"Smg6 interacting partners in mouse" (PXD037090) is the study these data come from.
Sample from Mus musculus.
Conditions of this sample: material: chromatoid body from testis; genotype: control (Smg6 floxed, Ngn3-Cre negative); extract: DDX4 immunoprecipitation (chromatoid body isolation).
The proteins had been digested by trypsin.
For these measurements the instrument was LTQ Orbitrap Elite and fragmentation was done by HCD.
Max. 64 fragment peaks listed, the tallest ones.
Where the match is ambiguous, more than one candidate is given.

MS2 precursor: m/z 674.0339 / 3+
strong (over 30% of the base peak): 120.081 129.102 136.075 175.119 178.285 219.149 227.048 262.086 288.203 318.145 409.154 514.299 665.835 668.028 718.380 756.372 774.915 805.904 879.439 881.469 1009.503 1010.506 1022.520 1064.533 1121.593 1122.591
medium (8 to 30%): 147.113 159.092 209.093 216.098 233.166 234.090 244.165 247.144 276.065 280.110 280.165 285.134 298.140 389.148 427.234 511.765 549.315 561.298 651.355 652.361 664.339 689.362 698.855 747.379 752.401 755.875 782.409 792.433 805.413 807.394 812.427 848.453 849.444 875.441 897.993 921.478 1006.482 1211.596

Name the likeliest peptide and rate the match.
* QPVFISQVVTEKDFLNR [secure]

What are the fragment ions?
m/z 120.08: F immonium
m/z 175.12: y1
m/z 209.09: b2-NH3
m/z 511.77: y8(2+)
m/z 549.32: y4
m/z 561.30: y9(2+)
m/z 664.34: y5
m/z 668.03: parent-H2O(3+)
m/z 718.38: y12(2+)
m/z 774.92: y13(2+)
m/z 782.41: b7-H2O
m/z 792.43: y6
m/z 848.45: y14(2+)
m/z 897.99: y15(2+)
m/z 921.48: y7
m/z 1022.52: y8
m/z 1121.59: y9
Apparently also in the isolation window: TC[Carbamidomethyl]FVDC[Carbamidomethyl]LIEQTHPEIR/3 at m/z 673.32, with b2 262.09, y2 288.20, b3 409.15, y4 514.30, y5 651.36, y6 752.40, y8 1009.50, y9 1122.59